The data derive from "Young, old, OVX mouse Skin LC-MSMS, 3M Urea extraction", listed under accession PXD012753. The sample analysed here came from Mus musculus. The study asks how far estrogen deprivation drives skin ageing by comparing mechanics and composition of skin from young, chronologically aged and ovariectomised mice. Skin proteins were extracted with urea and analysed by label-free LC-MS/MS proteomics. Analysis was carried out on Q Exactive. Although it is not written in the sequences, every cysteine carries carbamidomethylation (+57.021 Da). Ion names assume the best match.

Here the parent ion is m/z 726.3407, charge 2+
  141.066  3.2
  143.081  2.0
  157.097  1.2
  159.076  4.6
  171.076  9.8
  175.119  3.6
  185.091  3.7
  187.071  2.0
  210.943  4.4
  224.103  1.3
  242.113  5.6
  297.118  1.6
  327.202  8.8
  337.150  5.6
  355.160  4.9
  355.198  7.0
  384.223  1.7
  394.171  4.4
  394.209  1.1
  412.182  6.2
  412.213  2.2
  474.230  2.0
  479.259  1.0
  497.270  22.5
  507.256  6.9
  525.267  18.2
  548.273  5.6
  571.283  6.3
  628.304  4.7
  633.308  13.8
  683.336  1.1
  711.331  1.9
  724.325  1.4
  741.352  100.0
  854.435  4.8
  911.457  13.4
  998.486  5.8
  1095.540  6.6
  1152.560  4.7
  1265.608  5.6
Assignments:
mz,ion
741.35,y7
525.27,int. P[+15.9949]GPSGL
633.31,y13++
911.46,y9
171.08,int. P[+15.9949]G
355.20,int. PSGL
1095.54,y11
571.28,y5
412.18,int. P[+15.9949]GPSG
998.49,y10
242.11,int. GPS
1265.61,y13
548.27,y11++
355.16,int. P[+15.9949]GPS
854.44,y8
628.30,y6
1152.56,y12
159.08,a2
185.09,int. PS
175.12,y1
143.08,int. P[+15.9949]G-CO
187.07,b2
474.23,y4
711.33,b8
724.33,y7-NH3
224.10,int. GPS-H2O
157.10,int. PS-CO
683.34,a8
What it could be: {"GEP[+15.9949]GPSGLP[+15.9949]GPP[+15.9949]GER": 0.90, "GEP[+15.9949]GPSGLP[+15.9949]GP[+15.9949]PGER": 0.05}
Positional isomers that this scan does not fully resolve.
Formula: C60H94N18O24; Theoretical neutral mass: 1450.6688 Da; Mass error: -1.4 ppm; Share of listed intensity explained: 80%; Protein match: Collagen alpha-1(I) chain (Col1a1, P11087); Species: Mus musculus; Order not shown by the fragments: G1-E2, P12-E14